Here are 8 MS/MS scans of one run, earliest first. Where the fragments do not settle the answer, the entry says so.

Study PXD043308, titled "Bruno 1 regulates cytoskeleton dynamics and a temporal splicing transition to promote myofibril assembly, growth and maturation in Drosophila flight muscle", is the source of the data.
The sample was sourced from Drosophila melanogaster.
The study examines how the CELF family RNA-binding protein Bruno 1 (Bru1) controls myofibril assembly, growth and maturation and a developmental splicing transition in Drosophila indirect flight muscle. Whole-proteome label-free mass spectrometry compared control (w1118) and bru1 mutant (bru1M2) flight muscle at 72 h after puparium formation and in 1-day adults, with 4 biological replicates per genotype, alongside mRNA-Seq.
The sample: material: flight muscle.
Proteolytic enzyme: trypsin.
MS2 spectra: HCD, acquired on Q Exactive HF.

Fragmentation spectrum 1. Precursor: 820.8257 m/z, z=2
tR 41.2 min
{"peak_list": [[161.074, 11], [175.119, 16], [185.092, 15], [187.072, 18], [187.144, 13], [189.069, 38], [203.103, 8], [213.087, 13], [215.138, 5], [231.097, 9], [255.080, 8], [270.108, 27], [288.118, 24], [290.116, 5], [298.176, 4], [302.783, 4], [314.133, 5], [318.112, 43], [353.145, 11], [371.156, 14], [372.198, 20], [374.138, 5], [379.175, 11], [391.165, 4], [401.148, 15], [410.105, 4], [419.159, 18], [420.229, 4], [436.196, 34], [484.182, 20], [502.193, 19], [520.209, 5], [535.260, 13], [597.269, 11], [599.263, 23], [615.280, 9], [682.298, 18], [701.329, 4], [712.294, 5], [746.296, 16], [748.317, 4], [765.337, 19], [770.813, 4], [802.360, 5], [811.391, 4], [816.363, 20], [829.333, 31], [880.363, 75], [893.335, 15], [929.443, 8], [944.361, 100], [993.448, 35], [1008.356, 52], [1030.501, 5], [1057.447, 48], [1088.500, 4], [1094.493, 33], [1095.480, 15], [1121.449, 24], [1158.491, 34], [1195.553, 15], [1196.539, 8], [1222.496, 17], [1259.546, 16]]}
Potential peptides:
1. MGETTIDMM(+31.99)YGGM(+15.99)R, low
2. MGETTIDM(+31.99)MYGGM(+15.99)R, low
The peaks do not settle the modification site.
Fragment matches under the best match: y1 (175.119), y3 (379.175), y4 (436.196), y5 (599.263), y7 (893.335), y8 (1008.356), y9 (1121.449), y10 (1222.496), b2 (189.069), b3 (318.112), b4 (419.159), b5 (520.209), b7 (748.317), y4-CH4SO (372.198), y5-CH4SO (535.260), y7-CH4SO (829.333), y8-CH4SO (944.361), y9-CH4SO (1057.447), y10-CH4SO (1158.491), y11-CH4SO (1259.546), y13-H2O++ (746.296), b4-H2O (401.148), b5-H2O (502.193), b6-H2O (615.280), a2 (161.074), a3 (290.116), a4 (391.165), internal-GET-H2O (270.108), internal-GET (288.118), internal-DMM(+31.99) (410.105)

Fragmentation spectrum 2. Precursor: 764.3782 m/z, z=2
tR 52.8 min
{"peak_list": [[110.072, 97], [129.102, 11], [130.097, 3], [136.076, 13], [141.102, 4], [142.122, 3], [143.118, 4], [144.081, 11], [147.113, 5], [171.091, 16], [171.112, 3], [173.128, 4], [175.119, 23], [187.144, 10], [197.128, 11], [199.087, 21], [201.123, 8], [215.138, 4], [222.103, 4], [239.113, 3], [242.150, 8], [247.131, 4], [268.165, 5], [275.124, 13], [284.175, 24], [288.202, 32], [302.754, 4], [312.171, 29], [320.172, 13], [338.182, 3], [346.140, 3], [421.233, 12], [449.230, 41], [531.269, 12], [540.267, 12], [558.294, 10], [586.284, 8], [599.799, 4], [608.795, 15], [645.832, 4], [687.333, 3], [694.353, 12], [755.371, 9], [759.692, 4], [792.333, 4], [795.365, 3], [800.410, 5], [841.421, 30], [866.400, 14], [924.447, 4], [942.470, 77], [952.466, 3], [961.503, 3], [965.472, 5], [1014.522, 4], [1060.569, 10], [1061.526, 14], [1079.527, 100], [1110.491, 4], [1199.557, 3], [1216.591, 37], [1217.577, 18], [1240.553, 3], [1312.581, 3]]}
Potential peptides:
1. (+26.02)-VWHHTFYNELR, fairly high
Modifications: an acetaldehyde adduct on the N-terminus
Mass error: -0.0 ppm
Bond coverage: 7 of 10
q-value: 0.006
Source protein: Actin, larval muscle (Act79B, P02574)
Protein positions: 86-96
Species: Drosophila melanogaster
Fragment matches: y1 (175.119), y2 (288.202), y5 (694.353), y6 (841.421), y7 (942.470), y8 (1079.527), y8++ (540.267), y9 (1216.591), y9++ (608.795), b2 (312.171), b3 (449.230), b4 (586.284), b5 (687.333), b9 (1240.553), y7-H2O (924.447), y8-H2O (1061.526), y9-NH3 (1199.557), y9-H2O++ (599.799), a2 (284.175), a3 (421.233), a4 (558.294), p-H2O++ (755.371), internal-HT (239.113), internal-HH-CO (247.131), internal-HH (275.124), H immonium (110.072), Y immonium (136.076)

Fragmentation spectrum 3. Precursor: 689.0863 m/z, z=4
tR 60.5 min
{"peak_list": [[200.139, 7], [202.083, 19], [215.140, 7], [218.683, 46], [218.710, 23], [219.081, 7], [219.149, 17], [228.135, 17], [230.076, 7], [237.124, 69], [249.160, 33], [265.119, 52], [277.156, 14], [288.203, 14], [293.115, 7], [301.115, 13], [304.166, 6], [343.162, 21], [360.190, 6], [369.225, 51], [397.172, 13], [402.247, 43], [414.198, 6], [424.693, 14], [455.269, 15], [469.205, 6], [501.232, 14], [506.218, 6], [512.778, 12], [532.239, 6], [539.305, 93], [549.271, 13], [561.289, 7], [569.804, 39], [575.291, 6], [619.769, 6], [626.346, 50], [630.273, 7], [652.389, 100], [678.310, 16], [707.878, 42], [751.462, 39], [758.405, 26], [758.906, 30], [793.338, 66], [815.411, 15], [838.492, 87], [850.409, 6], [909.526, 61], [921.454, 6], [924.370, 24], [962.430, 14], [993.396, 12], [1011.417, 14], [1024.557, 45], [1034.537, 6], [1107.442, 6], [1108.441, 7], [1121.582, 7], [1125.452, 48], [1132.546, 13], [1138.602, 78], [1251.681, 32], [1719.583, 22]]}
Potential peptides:
1. YEK(+57.02)AEDMSNLTYLNDASVLHNLR, medium
Fragment matches: y2 (288.203), y3 (402.247), y4 (539.305), y5 (652.389), y6 (751.462), y7 (838.492), y8 (909.526), y8++ (455.269), y9 (1024.557), y9++ (512.778), y10 (1138.602), y10++ (569.804), y11 (1251.681), y11++ (626.346), y12++ (707.878), y13++ (758.405), b2 (293.115), b4 (549.271), b5 (678.310), b6 (793.338), b6++ (397.172), b7 (924.370), b8 (1011.417), b9 (1125.452), b10++ (619.769), y10-NH3 (1121.582), y10-NH3++ (561.289), b4-NH3 (532.239), b8-H2O (993.396), b9-H2O (1107.442), b9-NH3 (1108.441), a2 (265.119), internal-NL-CO (200.139), internal-SN (202.083), internal-LT (215.140), internal-MS (219.081), internal-NL (228.135), internal-ND (230.076), internal-YL-CO (249.160), internal-YL (277.156), internal-NDA (301.115), internal-LND (343.162), internal-LNDA (414.198), internal-K(+57.02)AED (501.232), y13++ isotope (758.906)

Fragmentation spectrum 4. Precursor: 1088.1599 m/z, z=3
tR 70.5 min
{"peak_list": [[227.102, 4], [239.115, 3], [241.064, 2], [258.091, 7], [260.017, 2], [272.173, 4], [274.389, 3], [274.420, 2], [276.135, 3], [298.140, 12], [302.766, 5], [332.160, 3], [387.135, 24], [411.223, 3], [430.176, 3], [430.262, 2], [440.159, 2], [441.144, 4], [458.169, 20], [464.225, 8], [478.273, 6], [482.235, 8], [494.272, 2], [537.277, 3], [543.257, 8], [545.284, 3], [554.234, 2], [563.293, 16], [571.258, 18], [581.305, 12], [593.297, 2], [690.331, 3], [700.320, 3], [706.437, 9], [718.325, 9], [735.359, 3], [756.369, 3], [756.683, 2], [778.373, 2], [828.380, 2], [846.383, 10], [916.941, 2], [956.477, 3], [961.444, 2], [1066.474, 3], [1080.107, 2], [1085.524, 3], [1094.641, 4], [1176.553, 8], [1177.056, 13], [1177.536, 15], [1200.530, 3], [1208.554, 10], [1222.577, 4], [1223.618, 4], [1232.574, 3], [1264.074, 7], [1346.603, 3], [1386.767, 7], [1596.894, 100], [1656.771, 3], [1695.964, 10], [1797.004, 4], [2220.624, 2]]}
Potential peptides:
1. C(+57.02)PEALFQPSFLGM(+15.99)ESC(+57.02)GIHETVYN(+0.98)SIMK, fairly high
Modifications: carbamidomethylation on C1, oxidation on M13, carbamidomethylation on C16 and deamidation on N24
Chemical formula: C142H216N34O46S4
Mass error: +2.7 ppm
Bond coverage: 13 of 27
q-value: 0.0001
Source protein: Actin, indirect flight muscle (Act88F, P83967)
Protein positions: 258-285
Species: Drosophila melanogaster
Fragment matches: y4 (478.273), y5 (593.297), y6 (756.369), y8 (956.477), y9 (1085.524), y9++ (543.257), y10 (1222.577), y23++ (1346.603), b2 (258.091), b3 (387.135), b4 (458.169), b5 (571.258), b6 (718.325), b7 (846.383), b10 (1177.536), y21-NH3++ (1200.530), y22-H2O++ (1264.074), b4-H2O (440.159), b6-H2O (700.320), b7-H2O (828.380), a4 (430.176), a6 (690.331), internal-PEA (298.140), internal-PSF (332.160), internal-PEAL (411.223)

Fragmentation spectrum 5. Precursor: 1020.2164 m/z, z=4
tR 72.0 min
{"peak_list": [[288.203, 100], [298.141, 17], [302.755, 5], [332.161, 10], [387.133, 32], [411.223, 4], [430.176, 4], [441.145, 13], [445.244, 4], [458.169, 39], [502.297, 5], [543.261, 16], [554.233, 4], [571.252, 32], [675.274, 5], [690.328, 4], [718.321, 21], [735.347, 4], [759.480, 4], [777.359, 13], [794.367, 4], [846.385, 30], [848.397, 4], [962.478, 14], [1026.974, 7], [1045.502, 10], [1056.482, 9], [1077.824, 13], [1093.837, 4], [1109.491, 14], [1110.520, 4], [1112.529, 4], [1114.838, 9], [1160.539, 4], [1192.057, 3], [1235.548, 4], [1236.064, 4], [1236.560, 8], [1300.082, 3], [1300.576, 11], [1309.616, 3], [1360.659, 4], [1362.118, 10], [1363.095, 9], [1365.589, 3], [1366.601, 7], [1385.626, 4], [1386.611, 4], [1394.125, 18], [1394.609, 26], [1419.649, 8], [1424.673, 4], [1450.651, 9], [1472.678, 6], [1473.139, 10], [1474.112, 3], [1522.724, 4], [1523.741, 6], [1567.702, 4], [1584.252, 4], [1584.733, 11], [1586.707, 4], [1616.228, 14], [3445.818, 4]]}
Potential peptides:
1. C(+57.02)PEALFQPSFLGMESC(+57.02)GIHETVYNSIM(+15.99)K(+58.01)C(+57.02)DVDIR, very low
Fragment matches: y2 (288.203), y4 (502.297), y6 (777.359), y11 (1424.673), y12++ (794.367), y18++ (1112.529), y20++ (1236.064), y21++ (1300.576), y23++ (1394.609), b3 (387.133), b4 (458.169), b5 (571.252), b6 (718.321), b7 (846.385), y11-CH4SO (1360.659), y23-H2O++ (1385.626), a4 (430.176), a5 (543.261), a6 (690.328), internal-PEA (298.141), internal-PSF (332.161), internal-PEAL (411.223), internal-PSFL (445.244), y20++ isotope (1236.560)

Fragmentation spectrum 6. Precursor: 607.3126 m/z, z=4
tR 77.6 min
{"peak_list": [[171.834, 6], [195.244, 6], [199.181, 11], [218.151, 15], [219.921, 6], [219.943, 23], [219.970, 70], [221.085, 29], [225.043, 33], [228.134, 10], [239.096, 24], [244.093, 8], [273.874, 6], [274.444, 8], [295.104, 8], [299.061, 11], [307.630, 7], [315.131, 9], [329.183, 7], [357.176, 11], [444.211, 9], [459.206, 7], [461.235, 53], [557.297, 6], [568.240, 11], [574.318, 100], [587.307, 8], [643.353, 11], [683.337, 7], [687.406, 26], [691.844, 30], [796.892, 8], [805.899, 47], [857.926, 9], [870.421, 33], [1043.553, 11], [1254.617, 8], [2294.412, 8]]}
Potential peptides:
1. KLESELQ(+0.98)TLHSDLDELLNEAK, fairly high
Modifications: deamidation on Q7
Chemical formula: C104H172N26O40
Mass error: -0.5 ppm
Bond coverage: 8 of 20
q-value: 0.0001
Fragment matches: y2 (218.151), y4 (461.235), y5 (574.318), y6 (687.406), b5 (587.307), b9 (1043.553), b12++ (691.844), b14++ (805.899), b15++ (870.421), y3-H2O (329.183), y4-NH3 (444.211), y5-NH3 (557.297), b12-NH3++ (683.337), b14-H2O++ (796.892), internal-LN (228.134), internal-NE (244.093), internal-NEA (315.131), internal-LNE (357.176), internal-LESE (459.206)

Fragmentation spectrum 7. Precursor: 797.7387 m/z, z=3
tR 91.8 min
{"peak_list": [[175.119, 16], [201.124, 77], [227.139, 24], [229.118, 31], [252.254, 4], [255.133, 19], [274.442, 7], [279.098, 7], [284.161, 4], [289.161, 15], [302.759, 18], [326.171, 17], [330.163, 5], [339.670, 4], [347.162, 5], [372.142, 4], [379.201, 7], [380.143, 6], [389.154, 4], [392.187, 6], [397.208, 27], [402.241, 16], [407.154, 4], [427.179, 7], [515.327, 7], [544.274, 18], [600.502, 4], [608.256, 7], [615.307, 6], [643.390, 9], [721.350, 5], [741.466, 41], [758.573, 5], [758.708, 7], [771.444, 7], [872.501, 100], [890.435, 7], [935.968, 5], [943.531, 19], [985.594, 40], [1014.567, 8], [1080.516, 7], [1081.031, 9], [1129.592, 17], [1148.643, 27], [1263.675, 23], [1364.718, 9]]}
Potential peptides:
1. (+26.02)-EVAAFAQFGSDLDAATQQLLNR, fairly high
Modifications: an acetaldehyde adduct on the N-terminus
Mass error: +3.2 ppm
Bond coverage: 16 of 21
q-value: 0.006
Source protein: ATP synthase subunit alpha, mitochondrial (blw, P35381)
Protein positions: 441-462
Species: Drosophila melanogaster
Fragment matches: y1 (175.119), y2 (289.161), y3 (402.241), y4 (515.327), y5 (643.390), y6 (771.444), y7 (872.501), y8 (943.531), y9 (1014.567), y10 (1129.592), b2 (255.133), b3 (326.171), b4 (397.208), b5 (544.274), b6 (615.307), b8 (890.435), b4-H2O (379.201), a2 (227.139), internal-DL-CO (201.124), internal-DL (229.118), internal-FGSD (407.154)

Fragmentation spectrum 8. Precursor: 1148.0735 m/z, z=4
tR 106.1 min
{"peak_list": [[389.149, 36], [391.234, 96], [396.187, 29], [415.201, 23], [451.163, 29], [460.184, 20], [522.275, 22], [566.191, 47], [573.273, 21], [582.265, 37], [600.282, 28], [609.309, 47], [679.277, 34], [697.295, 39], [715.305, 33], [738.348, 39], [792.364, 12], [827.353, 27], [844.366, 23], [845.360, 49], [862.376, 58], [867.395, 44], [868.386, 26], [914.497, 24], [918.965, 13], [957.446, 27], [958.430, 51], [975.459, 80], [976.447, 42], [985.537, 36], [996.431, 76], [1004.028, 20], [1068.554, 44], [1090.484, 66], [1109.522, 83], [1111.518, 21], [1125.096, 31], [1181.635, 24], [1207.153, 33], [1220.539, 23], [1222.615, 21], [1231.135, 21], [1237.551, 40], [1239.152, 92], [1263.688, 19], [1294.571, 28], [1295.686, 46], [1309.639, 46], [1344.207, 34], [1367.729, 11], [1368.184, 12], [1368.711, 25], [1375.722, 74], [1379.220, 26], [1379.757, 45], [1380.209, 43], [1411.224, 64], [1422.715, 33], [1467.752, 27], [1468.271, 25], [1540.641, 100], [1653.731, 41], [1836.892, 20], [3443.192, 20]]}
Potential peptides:
1. EGIEWTFIDFGMDLQLC(+57.02)IDLIEKPMGILSILEEESMFPK isolated at M+2, medium
2. EGIEWTFIDFGMDLQ(+0.98)LC(+57.02)IDLIEKPMGILSILEEESMFPK isolated at M+1, very low
The 1 Da shift has two readings: isotope or deamidation.
Source protein: Isoform 9c of Myosin heavy chain, muscle (Mhc, P05661-9)
Protein positions: 503-541
Species: Drosophila melanogaster
Fragment matches under the best match: y3 (391.234), y4 (522.275), y5 (609.309), y6 (738.348), y7 (867.395), y8 (996.431), y9 (1109.522), y10 (1222.615), y11 (1309.639), y12 (1422.715), y37+++ (1467.752), internal-C(+57.02)ID (389.149), internal-DFGM (451.163)